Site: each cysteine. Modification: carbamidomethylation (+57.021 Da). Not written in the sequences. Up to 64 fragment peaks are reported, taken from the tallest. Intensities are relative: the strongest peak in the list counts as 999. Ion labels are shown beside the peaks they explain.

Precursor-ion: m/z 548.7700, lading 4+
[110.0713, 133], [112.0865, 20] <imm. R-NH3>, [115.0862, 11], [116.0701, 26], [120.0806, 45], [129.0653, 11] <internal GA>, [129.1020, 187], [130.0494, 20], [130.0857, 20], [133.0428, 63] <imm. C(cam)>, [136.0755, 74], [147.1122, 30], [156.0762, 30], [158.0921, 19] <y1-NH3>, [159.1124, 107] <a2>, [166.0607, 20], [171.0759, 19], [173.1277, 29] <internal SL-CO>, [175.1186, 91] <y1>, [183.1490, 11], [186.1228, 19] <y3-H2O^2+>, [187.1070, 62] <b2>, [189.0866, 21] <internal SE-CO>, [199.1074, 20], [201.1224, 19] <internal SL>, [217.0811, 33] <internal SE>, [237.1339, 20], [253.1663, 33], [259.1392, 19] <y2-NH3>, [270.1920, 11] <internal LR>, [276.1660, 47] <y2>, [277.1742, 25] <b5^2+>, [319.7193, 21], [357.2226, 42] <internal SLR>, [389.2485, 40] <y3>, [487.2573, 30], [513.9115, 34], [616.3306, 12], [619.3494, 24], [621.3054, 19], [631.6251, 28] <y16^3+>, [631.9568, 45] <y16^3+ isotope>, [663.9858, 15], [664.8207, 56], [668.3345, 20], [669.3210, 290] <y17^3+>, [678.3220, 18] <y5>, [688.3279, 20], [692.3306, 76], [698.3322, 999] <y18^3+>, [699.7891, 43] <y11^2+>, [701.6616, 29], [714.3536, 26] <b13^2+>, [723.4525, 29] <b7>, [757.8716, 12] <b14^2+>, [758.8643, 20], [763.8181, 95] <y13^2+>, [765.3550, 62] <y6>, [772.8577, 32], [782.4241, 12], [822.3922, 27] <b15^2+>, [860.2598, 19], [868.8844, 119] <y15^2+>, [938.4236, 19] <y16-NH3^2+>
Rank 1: VSLRPIGASCRDDSECITR (prob. 99%)
Modified residues: only the fixed ones | Chemical formula: C87H150N30O32S2 | Calculated monoisotopic mass: 2191.0474 Da | Mass error: +1.6 ppm | Share of listed intensity explained: 69% | Bonds covered: 14 of 18 | Protein match: Liver-expressed antimicrobial peptide 2 (LEAP2, Q969E1) | Taxon: Homo sapiens | Residues whose order the peaks leave open: S9-D13

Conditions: The sample was sourced from Homo sapiens. Fragmentation was carried out by HCD.